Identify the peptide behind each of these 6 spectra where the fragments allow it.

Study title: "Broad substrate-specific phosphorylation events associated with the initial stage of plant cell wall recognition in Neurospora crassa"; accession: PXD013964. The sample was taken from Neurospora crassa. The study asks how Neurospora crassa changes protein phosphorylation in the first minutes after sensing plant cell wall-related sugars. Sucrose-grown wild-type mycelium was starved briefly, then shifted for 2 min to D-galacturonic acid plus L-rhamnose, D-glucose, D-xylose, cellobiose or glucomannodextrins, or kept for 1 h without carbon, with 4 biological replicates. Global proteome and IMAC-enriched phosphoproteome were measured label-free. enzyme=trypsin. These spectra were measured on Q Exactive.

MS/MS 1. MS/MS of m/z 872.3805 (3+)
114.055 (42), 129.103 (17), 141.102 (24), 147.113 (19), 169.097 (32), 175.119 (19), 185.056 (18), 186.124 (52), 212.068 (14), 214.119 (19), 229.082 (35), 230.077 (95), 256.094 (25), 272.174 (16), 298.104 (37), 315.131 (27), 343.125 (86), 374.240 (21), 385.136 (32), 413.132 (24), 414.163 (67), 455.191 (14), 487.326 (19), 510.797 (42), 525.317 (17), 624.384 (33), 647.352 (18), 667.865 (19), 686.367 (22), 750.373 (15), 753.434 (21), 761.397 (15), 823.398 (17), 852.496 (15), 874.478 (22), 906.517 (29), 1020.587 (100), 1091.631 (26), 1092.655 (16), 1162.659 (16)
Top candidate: [+42.0106]-ADNAENGSGNAGS[+79.9663]DAAAPAVEHLNIK
Confidence: fair, 70%
Not ruled out: [+42.0106]-ADNAENGS[+79.9663]GNAGSDAAAPAVEHLNIK [speculative, 30%]
The doubt is over which residue is modified.
Labelled peaks (first sequence):
114.055 42 b1
129.103 17 y1-H2O
141.102 24 AP-CO internal
147.113 19 y1
169.097 32 AP internal
175.119 19 ?
185.056 18 ?
186.124 52 ?
212.068 14 ?
214.119 19 AAA internal
229.082 35 b2
230.077 95 DN internal
256.094 25 ?
272.174 16 ?
298.104 37 ?
315.131 27 a3
343.125 86 b3
374.240 21 y3
385.136 32 ?
413.132 24 ?
414.163 67 b4
455.191 14 ?
487.326 19 y4
510.797 42 y9++
525.317 17 ?
624.384 33 y5
647.352 18 PAVEHL internal
667.865 19 ?
686.367 22 ?
750.373 15 ?
753.434 21 y6
761.397 15 ?
823.398 17 ?
852.496 15 y7
874.478 22 ?
906.517 29 ?
1020.587 100 y9
1091.631 26 y10
1092.655 16 ?
1162.659 16 y11

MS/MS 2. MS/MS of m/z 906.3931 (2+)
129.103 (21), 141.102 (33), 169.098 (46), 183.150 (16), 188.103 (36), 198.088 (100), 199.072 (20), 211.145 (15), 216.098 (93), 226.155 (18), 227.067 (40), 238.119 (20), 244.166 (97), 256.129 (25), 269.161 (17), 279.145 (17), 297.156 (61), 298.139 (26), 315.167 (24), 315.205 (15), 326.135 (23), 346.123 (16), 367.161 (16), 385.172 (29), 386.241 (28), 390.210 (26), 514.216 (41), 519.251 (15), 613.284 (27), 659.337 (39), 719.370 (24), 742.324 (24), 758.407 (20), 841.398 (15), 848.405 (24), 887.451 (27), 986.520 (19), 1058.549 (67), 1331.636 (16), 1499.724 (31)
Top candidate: QGSGS[+79.9663]QEPLESIEGTGR
Confidence: tentative, 55%
Not ruled out: QGS[+79.9663]GSQEPLESIEGTGR [speculative, 35%]
The doubt is over which residue is modified.
Labelled peaks (first sequence):
129.103 21 ?
141.102 33 ?
169.098 46 ?
183.150 16 ?
188.103 36 ?
198.088 100 ?
199.072 20 ?
211.145 15 ?
216.098 93 ?
226.155 18 ?
227.067 40 ?
238.119 20 ?
244.166 97 ?
256.129 25 ?
269.161 17 ?
279.145 17 ?
297.156 61 ?
298.139 26 ?
315.167 24 ?
315.205 15 ?
326.135 23 ?
346.123 16 ?
367.161 16 ?
385.172 29 ?
386.241 28 ?
390.210 26 y4
514.216 41 ?
519.251 15 y5
613.284 27 ?
659.337 39 ?
719.370 24 y7
742.324 24 ?
758.407 20 ?
841.398 15 ?
848.405 24 y8
887.451 27 ?
986.520 19 ?
1058.549 67 y10
1331.636 16 ?
1499.724 31 ?

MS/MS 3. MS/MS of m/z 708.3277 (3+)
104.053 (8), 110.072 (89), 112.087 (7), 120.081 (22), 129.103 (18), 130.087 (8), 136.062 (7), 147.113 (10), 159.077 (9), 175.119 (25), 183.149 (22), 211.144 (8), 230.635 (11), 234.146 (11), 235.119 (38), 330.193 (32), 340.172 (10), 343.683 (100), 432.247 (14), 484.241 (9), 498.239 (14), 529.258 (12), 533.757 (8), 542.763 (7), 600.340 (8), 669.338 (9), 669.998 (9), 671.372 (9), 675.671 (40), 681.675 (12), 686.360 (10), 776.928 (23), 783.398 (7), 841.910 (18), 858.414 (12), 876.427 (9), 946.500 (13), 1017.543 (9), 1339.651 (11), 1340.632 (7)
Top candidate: RNS[+79.9663]ALIMAEAQGDPERER
Confidence: good, 90%
Not ruled out: none found
Labelled peaks:
104.053 8 immonium M
110.072 89 ?
112.087 7 immonium R-NH3
120.081 22 ?
129.103 18 ?
130.087 8 ?
136.062 7 ?
147.113 10 ?
159.077 9 ?
175.119 25 y1
183.149 22 ?
211.144 8 ?
230.635 11 y3++
234.146 11 ?
235.119 38 ?
330.193 32 ?
340.172 10 b3-H3PO4
343.683 100 y5++
432.247 14 ?
484.241 9 ?
498.239 14 ?
529.258 12 y9++
533.757 8 ?
542.763 7 ?
600.340 8 ?
669.338 9 y5-NH3
669.998 9 ?
671.372 9 ?
675.671 40 p-H3PO4+++
681.675 12 ?
686.360 10 y5
776.928 23 ?
783.398 7 ?
841.910 18 ?
858.414 12 y7
876.427 9 ?
946.500 13 ?
1017.543 9 ?
1339.651 11 b13-H3PO4
1340.632 7 ?

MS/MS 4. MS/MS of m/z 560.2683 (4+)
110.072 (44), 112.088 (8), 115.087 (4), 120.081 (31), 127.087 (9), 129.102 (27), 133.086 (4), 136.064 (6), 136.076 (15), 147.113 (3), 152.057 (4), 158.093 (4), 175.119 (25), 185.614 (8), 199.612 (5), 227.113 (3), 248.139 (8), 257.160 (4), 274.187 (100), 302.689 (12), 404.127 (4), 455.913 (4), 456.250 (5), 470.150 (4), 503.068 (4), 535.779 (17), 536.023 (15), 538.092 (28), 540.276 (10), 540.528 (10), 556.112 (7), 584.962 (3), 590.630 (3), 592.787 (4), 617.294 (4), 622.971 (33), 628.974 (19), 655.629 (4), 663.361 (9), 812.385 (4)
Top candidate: SRGPPPAHRPSRS[+79.9663]QEEDVR
Confidence: tentative, 45%
Not ruled out: SRGPPPAHRPS[+79.9663]RSQEEDVR [tentative, 45%]
The doubt is over which residue is modified.
Labelled peaks (first sequence):
110.072 44 immonium H
112.088 8 immonium R-NH3
115.087 4 ?
120.081 31 ?
127.087 9 ?
129.102 27 ?
133.086 4 ?
136.064 6 ?
136.076 15 ?
147.113 3 ?
152.057 4 ?
158.093 4 y1-NH3
175.119 25 y1
185.614 8 ?
199.612 5 b4++
227.113 3 b2-NH3
248.139 8 b5++
257.160 4 y2-NH3
274.187 100 y2
302.689 12 ?
404.127 4 ?
455.913 4 ?
456.250 5 ?
470.150 4 ?
503.068 4 ?
535.779 17 p-H3PO4++++
536.023 15 ?
538.092 28 ?
540.276 10 ?
540.528 10 ?
556.112 7 ?
584.962 3 ?
590.630 3 ?
592.787 4 y10-H3PO4++
617.294 4 b16+++
622.971 33 ?
628.974 19 ?
655.629 4 b17+++
663.361 9 b7
812.385 4 ?

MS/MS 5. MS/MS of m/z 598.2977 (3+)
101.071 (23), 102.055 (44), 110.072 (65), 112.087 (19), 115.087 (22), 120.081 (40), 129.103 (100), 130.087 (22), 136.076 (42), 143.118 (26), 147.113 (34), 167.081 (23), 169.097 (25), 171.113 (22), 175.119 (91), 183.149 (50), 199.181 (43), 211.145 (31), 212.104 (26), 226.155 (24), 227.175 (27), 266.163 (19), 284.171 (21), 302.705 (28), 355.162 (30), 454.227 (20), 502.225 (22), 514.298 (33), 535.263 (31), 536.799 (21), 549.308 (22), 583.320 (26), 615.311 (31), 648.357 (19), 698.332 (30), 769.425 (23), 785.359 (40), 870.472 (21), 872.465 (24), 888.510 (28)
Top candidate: SEERIPLTSVS[+79.9663]PIER
Confidence: good, 90%
Not ruled out: SEERIPLTS[+79.9663]VSPIER [speculative, 5%]
The doubt is over which residue is modified.
Labelled peaks (first sequence):
101.071 23 ?
102.055 44 immonium E
110.072 65 ?
112.087 19 immonium R-NH3
115.087 22 ?
120.081 40 ?
129.103 100 ?
130.087 22 ?
136.076 42 ?
143.118 26 ?
147.113 34 ?
167.081 23 ?
169.097 25 ?
171.113 22 ?
175.119 91 y1
183.149 50 ?
199.181 43 ?
211.145 31 ?
212.104 26 ?
226.155 24 ?
227.175 27 ?
266.163 19 ?
284.171 21 ?
302.705 28 ?
355.162 30 ?
454.227 20 ?
502.225 22 b4
514.298 33 y4
535.263 31 ?
536.799 21 ?
549.308 22 ?
583.320 26 y5-H3PO4
615.311 31 b5
648.357 19 ?
698.332 30 ?
769.425 23 y7-H3PO4
785.359 40 ?
870.472 21 y8-H3PO4
872.465 24 ?
888.510 28 ?

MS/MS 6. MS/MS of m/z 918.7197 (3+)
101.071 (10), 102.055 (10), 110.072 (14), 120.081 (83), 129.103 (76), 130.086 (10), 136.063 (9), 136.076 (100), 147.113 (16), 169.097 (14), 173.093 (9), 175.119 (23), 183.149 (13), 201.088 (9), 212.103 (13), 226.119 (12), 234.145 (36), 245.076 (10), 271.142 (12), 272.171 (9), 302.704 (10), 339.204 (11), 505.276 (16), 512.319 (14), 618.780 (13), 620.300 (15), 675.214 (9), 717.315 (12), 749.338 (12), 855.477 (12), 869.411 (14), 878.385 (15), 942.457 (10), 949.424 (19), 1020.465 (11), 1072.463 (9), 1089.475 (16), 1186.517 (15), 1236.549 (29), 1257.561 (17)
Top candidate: KLNGVAEDDEDAYFS[+79.9663]AAEEDRDSK
Confidence: firm, 99%
Not ruled out: none found
Labelled peaks:
101.071 10 ?
102.055 10 immonium E
110.072 14 ?
120.081 83 immonium F
129.103 76 y1-H2O
130.086 10 y1-NH3
136.063 9 ?
136.076 100 immonium Y
147.113 16 y1
169.097 14 ?
173.093 9 AE-CO internal
175.119 23 ?
183.149 13 ?
201.088 9 AE internal
212.103 13 ?
226.119 12 ?
234.145 36 y2
245.076 10 ED internal
271.142 12 NGV internal
272.171 9 ?
302.704 10 ?
339.204 11 b3-NH3
505.276 16 y4
512.319 14 b5
618.780 13 y11-H3PO4++
620.300 15 y5
675.214 9 ?
717.315 12 ?
749.338 12 y6
855.477 12 ?
869.411 14 ?
878.385 15 y7
942.457 10 b9
949.424 19 y8
1020.465 11 y9
1072.463 9 ?
1089.475 16 y10-H3PO4
1186.517 15 b11
1236.549 29 y11-H3PO4
1257.561 17 b12